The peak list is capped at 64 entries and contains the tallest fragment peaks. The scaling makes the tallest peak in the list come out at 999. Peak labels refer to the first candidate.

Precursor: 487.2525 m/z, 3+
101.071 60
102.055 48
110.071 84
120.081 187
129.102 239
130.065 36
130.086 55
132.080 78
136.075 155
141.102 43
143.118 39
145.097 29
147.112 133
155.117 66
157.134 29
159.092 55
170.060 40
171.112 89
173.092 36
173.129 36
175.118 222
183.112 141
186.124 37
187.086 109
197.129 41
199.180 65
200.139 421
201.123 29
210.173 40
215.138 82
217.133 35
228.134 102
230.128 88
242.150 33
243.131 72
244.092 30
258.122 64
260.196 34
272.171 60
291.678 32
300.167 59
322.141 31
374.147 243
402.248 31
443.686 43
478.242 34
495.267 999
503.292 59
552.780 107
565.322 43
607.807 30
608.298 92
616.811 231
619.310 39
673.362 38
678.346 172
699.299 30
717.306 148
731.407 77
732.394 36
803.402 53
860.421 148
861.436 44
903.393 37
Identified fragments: y(1) (175.12), y(2) (272.17), y(5)++ (291.68), y(8)++ (495.27), y(9)++ (552.78), y(10)++ (616.81), b(2) (228.13), y(5)-NH3 (565.32), y(10)-H2O++ (607.81), y(10)-NH3++ (608.30), a(2) (200.14), internal LQ (242.15), internal QD (244.09), Q immonium (101.07), F immonium (120.08), Y immonium (136.08)
Call: NLQDPFYPRGPR - 99%
PTMs: none; Elemental formula: C66H98N20O18; Monoisotopic mass: 1458.7368 Da; Precursor error: -0.8 ppm; Explained intensity: 46%; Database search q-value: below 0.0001; Order not shown by the fragments: N1-L2, P5-Y7, P8-G10

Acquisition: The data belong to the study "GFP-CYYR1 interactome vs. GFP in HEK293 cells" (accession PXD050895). The sample analysed here came from Homo sapiens. Sample conditions: strain: HEK293; material: cell lysate; extract: GFP-Trap affinity pull-down. The proteins were cleaved with trypsin. How were the spectra acquired? On Q Exactive HF-X, using HCD.